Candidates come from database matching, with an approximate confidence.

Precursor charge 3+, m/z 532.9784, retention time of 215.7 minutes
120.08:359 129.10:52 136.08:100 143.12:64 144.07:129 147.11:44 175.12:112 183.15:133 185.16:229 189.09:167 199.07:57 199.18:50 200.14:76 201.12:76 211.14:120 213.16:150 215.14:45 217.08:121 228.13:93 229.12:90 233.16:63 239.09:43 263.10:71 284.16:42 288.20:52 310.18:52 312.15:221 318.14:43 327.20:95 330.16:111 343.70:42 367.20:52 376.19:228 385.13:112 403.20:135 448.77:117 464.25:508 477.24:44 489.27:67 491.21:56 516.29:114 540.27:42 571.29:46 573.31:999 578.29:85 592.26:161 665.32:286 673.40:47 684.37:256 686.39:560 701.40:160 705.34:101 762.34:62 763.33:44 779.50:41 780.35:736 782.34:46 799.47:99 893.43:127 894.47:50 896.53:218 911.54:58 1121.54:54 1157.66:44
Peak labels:
y1+: 175.12
y3+: 403.20
y4+: 516.29
y5+: 573.31
y6+: 686.39
y6++: 343.70
y7+: 799.47
y8+: 896.53
y8++: 448.77
b2+: 213.16
b3+: 327.20
b7+: 701.40
b9+: 911.54
b3-NH3+: 310.18
b7-NH3+: 684.37
a2+: 185.16
a7+: 673.40
internal-PL-CO: 183.15
internal-LN-CO: 200.14
internal-PL: 211.14
internal-LN: 228.13
immonium F: 120.08
Best candidate: VLNLGGFPLIGINNR
Posterior probability: 0.99
Formula: C73H121N21O19
Theoretical neutral mass: 1595.9148 Da
Matched intensity: 48%
Probable co-eluting peptide: DTLFDLLDSNPGYK/3 at m/z 533.26, with y1+ 147.11, b2+ 217.08, b3+ 330.16, y3+ 367.20, y4+ 464.25, b4+ 477.24, y5+ 578.29, b5+ 592.26, y6+ 665.32, b6+ 705.34, y7+ 780.35, y8+ 893.43, y10+ 1121.54

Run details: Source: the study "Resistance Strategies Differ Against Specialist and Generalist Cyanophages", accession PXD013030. Conditions of this sample: organism: Synechococcus; treatment: uninfected. The protease here was trypsin. Recorded with HCD fragmentation (instrument: Q Exactive).